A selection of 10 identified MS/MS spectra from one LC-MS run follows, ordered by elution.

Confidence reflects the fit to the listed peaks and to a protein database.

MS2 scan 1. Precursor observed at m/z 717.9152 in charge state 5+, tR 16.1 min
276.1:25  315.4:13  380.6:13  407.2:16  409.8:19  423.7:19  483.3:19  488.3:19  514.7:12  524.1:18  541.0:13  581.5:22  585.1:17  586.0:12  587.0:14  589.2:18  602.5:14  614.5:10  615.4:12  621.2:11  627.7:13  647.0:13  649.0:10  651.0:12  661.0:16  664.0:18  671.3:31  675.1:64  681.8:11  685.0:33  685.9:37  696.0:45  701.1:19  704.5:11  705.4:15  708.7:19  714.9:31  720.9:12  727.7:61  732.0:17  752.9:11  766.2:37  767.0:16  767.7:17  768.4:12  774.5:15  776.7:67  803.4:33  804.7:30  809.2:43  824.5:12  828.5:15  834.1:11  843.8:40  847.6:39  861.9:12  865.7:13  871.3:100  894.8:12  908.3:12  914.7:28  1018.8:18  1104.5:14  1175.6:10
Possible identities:
* SEHEPEHEADEDGAPQEQRQDAQGQPREETR: 0.90
Precursor mass error: +0.3 ppm
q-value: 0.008
Protein: GTPase Era (era, A0A1P8QUH7)
Organism: Methylorubrum extorquens
Assigned peaks: 727.7 -> y19+++, 809.2 -> y21+++, 847.6 -> y22+++, 766.2 -> y20+++, 685.0 -> y17+++, 914.7 -> y15++, 276.1 -> y2, 483.3 -> b4, 488.3 -> b8++, 423.7 -> b7++, 732.0 -> b13++

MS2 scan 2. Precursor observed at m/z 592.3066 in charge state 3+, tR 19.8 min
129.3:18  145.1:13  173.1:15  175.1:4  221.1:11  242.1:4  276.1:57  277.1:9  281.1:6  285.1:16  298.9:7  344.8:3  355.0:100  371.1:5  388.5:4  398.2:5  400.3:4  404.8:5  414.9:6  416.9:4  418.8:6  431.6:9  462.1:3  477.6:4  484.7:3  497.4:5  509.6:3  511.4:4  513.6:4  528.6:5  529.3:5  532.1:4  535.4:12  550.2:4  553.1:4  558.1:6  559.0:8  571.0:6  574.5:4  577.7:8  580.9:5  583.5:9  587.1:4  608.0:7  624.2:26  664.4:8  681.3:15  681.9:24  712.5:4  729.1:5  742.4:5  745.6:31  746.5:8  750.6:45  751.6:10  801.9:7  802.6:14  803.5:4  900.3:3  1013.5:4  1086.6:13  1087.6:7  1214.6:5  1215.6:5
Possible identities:
* TALKDAQADRNSIDTR: 0.99
Precursor mass error: +0.6 ppm
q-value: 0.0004
Assigned peaks: 276.1 -> y2, 750.6 -> b14++, 745.6 -> y13++, 624.2 -> y11++, 173.1 -> b2, 681.3 -> y12++, 145.1 -> a2, 535.4 -> y14+++ or b10++, 431.6 -> y7++, 559.0 -> y15+++, 801.9 -> y14++, 529.3 -> b5, 400.3 -> b8++, 175.1 -> y1, 511.4 -> b5-H2O

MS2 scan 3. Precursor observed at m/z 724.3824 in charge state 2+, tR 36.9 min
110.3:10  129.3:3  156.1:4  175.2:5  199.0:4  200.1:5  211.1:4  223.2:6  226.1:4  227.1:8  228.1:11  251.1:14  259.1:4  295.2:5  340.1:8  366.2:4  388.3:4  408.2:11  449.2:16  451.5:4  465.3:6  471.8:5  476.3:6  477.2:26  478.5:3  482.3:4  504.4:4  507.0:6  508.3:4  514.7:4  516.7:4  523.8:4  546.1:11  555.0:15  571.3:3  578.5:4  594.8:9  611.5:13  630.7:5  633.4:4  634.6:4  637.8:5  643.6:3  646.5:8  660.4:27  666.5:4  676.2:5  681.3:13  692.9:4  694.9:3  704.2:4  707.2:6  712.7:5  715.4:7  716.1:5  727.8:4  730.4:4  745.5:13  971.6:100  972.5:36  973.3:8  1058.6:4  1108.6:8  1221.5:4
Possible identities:
* PELHPEVAAVTER: 0.99
Precursor mass error: +2.5 ppm
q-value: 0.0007
Protein: Phosphogluconate dehydratase (edd, A0AAX3WNH0)
Organism: Methylorubrum extorquens
Assigned peaks: 971.6 -> y9, 972.5 -> y9 isotope, 477.2 -> b4, 449.2 -> a4, 555.0 -> y10++, 745.5 -> y7, 611.5 -> y11++, 546.1 -> y10-H2O++ or a5, 110.3 -> imm(H), 227.1 -> b2, 1108.6 -> y10, 646.5 -> y6, 340.1 -> b3, 175.2 -> y1, 504.4 -> y4, 199.0 -> a2, 1221.5 -> y11

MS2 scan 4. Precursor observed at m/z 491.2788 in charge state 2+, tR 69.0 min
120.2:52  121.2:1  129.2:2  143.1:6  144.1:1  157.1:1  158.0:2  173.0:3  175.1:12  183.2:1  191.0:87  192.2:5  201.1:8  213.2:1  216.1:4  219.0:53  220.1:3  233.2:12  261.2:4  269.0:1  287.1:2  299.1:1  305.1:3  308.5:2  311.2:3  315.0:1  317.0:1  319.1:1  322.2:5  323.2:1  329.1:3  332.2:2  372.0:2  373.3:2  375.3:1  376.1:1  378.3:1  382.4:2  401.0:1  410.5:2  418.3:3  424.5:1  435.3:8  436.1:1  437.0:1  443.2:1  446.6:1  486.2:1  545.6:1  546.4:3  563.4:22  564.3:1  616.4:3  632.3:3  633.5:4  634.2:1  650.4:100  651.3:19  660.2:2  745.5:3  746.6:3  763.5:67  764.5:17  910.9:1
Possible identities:
* AFISQLFR: 0.99
Precursor mass error: -1.3 ppm
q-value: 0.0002
Protein: Cell envelope protein SmpA (BK022_07570, A0A1S1P753)
Organism: Methylorubrum extorquens
Assigned peaks: 650.4 -> y5, 191.0 -> a2, 763.5 -> y6, 219.0 -> b2, 120.2 -> imm(F), 563.4 -> y4, 651.3 -> y5 isotope, 764.5 -> y6 isotope, 175.1 -> y1, 435.3 -> y3, 201.1 -> b2-H2O, 322.2 -> y2, 632.3 -> y5-H2O, 418.3 -> y3-NH3, 305.1 -> y2-NH3, 745.5 -> y6-H2O, 546.4 -> y4-NH3, 373.3 -> y6-H2O++, 382.4 -> y6++, 660.2 -> b6, 332.2 -> b3, 564.3 -> y4 isotope, 436.1 -> y3 isotope

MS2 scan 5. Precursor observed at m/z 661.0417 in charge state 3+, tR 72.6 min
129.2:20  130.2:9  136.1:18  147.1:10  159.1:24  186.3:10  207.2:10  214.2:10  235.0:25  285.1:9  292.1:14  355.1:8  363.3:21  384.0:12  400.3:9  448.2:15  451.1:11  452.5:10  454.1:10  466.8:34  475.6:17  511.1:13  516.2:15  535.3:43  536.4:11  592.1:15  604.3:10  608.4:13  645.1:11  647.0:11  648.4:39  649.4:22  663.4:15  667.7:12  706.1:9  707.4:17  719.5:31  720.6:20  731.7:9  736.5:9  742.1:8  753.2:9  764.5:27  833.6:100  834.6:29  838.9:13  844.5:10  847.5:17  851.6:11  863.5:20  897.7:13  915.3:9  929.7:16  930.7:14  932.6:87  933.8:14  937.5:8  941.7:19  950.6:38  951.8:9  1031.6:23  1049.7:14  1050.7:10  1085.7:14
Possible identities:
* VSGGLHGVGVSVVNALSTSLK: 0.99
Precursor mass error: +1.5 ppm
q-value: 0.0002
Protein: DNA gyrase subunit B (gyrB, A0A2N9ARK0)
Organism: Methylorubrum extorquens
Assigned peaks: 833.6 -> y8, 932.6 -> y9, 535.3 -> y5, 648.4 -> y6, 950.6 -> b11, 466.8 -> y9++ or b11-H2O++, 719.5 -> y7, 834.6 -> y8 isotope, 764.5 -> b9, 159.1 -> a2, 1031.6 -> y10, 863.5 -> b10, 129.2 -> y1-H2O, 941.7 -> y20++, 707.4 -> b8, 448.2 -> y4, 516.2 -> y10++ or b12-H2O++, 1049.7 -> b12, 933.8 -> y9 isotope, 608.4 -> b7, 536.4 -> y5 isotope, 147.1 -> y1, 1050.7 -> b12 isotope

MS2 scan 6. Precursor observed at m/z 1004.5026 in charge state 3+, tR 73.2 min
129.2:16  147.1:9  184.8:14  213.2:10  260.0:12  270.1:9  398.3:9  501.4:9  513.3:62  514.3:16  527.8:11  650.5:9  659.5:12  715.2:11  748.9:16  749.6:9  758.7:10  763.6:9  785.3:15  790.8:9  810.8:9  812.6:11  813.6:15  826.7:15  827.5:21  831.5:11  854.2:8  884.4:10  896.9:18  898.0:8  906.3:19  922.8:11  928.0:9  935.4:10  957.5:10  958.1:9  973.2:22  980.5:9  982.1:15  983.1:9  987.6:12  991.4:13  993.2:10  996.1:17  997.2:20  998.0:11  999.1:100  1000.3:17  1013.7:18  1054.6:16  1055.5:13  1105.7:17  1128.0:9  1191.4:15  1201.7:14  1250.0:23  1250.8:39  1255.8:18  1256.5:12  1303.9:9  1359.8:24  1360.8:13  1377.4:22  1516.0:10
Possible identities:
* RAGIDPSEIDYINAHGTSTPLGDELELK: 0.90
Precursor mass error: -0.8 ppm
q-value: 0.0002
Assigned peaks: 513.3 -> b5, 1359.8 -> y13, 906.3 -> b17++, 1255.8 -> b24++, 1013.7 -> y9, 1000.3 -> b19++, 1054.6 -> b10, 514.3 -> b5 isotope, 748.9 -> y14++, 129.2 -> a1 or y1-H2O, 1191.4 -> b23++, 1201.7 -> y11 or y22++, 1360.8 -> y13 isotope, 1055.5 -> b10 isotope, 260.0 -> y2, 527.8 -> b10++, 758.7 -> b14++, 1516.0 -> b14, 398.3 -> b4, 147.1 -> y1

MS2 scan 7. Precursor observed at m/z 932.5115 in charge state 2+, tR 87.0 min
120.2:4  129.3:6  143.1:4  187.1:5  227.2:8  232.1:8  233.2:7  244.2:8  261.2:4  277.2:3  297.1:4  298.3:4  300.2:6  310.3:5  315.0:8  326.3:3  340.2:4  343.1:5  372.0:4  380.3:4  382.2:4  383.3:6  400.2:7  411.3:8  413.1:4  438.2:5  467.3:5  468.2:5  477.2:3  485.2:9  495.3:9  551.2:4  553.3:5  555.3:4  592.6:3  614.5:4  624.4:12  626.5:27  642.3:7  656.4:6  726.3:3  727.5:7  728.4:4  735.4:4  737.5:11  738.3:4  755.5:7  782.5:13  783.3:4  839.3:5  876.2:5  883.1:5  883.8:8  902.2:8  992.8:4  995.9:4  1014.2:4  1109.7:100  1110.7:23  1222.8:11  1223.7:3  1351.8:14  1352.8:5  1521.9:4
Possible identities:
* GEGVGIELPETGVPLAIGR: 0.99
Precursor mass error: -0.9 ppm
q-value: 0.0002
Assigned peaks: 1109.7 -> y11, 626.5 -> y6, 1110.7 -> y11 isotope, 1351.8 -> y13, 782.5 -> y8, 624.4 -> b7-H2O, 737.5 -> b8-H2O, 1222.8 -> y12, 485.2 -> a6, 495.3 -> b6-H2O, 232.1 -> y2, 244.2 -> b3, 755.5 -> b8, 642.3 -> b7, 727.5 -> a8, 400.2 -> b5, 343.1 -> b4, 1352.8 -> y13 isotope, 187.1 -> b2, 1521.9 -> y15, 382.2 -> b5-H2O, 555.3 -> y11++, 614.5 -> a7, 1223.7 -> y12 isotope

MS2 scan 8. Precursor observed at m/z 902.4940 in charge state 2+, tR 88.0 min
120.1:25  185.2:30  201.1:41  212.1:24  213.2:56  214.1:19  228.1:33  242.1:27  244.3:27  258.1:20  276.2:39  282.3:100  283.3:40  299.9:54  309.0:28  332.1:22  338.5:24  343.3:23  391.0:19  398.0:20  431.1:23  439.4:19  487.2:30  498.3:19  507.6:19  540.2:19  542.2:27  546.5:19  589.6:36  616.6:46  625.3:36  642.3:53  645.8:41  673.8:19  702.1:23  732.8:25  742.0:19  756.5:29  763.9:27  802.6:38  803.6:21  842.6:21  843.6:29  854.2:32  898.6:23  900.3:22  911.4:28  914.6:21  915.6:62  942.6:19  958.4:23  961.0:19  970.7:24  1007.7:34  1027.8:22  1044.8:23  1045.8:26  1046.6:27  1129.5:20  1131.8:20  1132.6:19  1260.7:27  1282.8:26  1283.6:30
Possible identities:
* VLSLMESEISVLQVEK: 0.99
Precursor mass error: +1.9 ppm
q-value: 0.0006
Protein: Lon protease (lon, A0AAX3WQH4)
Organism: Methylorubrum extorquens
Assigned peaks: 282.3 -> b3-H2O, 915.6 -> y8, 213.2 -> b2, 616.6 -> y5, 276.2 -> y2, 802.6 -> y7, 185.2 -> a2, 1260.7 -> y11, 898.6 -> y8-NH3, 1044.8 -> y9, 803.6 -> y7 isotope, 1131.8 -> y10, 258.1 -> y2-H2O

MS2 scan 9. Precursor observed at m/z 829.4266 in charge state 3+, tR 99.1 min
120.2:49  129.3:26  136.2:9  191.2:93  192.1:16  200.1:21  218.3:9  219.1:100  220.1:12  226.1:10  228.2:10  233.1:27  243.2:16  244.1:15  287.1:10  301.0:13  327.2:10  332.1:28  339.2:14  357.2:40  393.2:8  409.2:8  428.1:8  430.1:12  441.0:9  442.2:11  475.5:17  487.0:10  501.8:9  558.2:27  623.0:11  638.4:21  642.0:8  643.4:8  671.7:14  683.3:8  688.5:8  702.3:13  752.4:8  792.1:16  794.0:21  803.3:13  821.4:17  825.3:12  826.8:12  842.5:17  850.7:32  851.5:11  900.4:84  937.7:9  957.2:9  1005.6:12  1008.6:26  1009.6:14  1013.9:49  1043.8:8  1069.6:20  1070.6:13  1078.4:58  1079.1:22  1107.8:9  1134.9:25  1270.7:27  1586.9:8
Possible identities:
* AFIENLVNWEYVEKLYGEAKA: 0.99
Precursor mass error: +2.0 ppm
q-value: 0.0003
Protein: Superoxide dismutase (sodB, A0A1S1P2J3)
Organism: Methylorubrum extorquens
Assigned peaks: 219.1 -> b2, 191.2 -> a2, 900.4 -> y15++, 1078.4 -> y18++, 1013.9 -> y17++, 120.2 -> imm(F), 850.7 -> y14++, 558.2 -> b5-NH3, 1270.7 -> y11, 1008.6 -> y9, 1134.9 -> y19++ or b19++, 638.4 -> y6, 200.1 -> y2-H2O, 1009.6 -> y9 isotope, 136.2 -> imm(Y), 218.3 -> y2, 688.5 -> b6

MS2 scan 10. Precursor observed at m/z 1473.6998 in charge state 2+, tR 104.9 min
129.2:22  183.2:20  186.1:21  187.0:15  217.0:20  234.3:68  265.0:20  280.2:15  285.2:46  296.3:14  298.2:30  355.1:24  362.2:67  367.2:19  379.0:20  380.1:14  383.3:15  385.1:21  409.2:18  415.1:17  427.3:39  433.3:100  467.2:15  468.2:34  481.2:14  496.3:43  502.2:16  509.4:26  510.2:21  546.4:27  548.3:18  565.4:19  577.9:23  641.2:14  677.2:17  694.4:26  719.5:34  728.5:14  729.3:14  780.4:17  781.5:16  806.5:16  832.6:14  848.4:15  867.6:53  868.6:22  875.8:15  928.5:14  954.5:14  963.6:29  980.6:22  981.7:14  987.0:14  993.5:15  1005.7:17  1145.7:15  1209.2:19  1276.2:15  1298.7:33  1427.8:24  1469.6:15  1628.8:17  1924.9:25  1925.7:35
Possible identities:
* ESSPLSEYEPAESLEGNFLSAYIAGASK: 0.90
Precursor mass error: +1.1 ppm
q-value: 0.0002
Assigned peaks: 433.3 -> y5, 234.3 -> y2, 362.2 -> y4, 867.6 -> y9, 496.3 -> b5-H2O, 1298.7 -> y13, 546.4 -> y6, 1427.8 -> y14, 129.2 -> y1-H2O, 980.6 -> y10, 868.6 -> y9 isotope, 780.4 -> y8, 383.3 -> b4-H2O, 981.7 -> y10 isotope

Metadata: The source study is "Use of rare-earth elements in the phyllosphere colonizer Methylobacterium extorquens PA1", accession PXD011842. The sample under study is from Methylorubrum extorquens PA1. Recorded for this sample: strain: PA1; material: bacterial cells. Peptides were generated by digestion with trypsin. Recorded with HCD fragmentation (instrument: Orbitrap Fusion). Low-resolution MS/MS; allow 0.5 m/z on fragment masses.